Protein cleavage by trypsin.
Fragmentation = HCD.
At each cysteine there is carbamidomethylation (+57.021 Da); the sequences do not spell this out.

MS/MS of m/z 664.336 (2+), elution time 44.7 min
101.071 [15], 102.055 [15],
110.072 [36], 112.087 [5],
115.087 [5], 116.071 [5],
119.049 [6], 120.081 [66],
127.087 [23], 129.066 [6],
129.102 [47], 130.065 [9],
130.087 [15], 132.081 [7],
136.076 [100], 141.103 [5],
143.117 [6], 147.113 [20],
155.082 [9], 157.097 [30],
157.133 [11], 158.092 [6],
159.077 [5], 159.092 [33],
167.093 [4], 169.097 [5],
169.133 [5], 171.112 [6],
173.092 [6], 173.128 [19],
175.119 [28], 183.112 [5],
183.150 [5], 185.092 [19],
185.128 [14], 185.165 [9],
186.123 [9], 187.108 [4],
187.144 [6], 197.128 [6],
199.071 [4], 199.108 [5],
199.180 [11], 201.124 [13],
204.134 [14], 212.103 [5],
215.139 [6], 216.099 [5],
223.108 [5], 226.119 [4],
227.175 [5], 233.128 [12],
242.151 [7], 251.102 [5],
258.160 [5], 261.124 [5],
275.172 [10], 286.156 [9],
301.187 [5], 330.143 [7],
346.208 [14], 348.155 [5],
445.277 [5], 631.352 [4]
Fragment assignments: 147.113 (y1 +K), 204.134 (y2 +G), 275.172 (y3 +A), 346.208 (y4 +A), 445.277 (y5 +V), 631.352 (y6 +W), 185.092 (b2 +SP), 348.155 (b3 +Y), 129.102 (y1-H2O), 130.087 (y1-NH3), 186.123 (y2-H2O), 187.108 (y2-NH3), 330.143 (b3-H2O), 157.097 (a2), 242.151 (int(VAA)), 136.076 (immonium Y), 159.092 (immonium W)
Call: SPYSYVWVAAGK (99%)
Theoretical neutral mass: 1326.6608 Da
Matched intensity: 43%
Bonds covered: 8 of 11
Order not fixed by the main ion series: S1-P2, S4-V6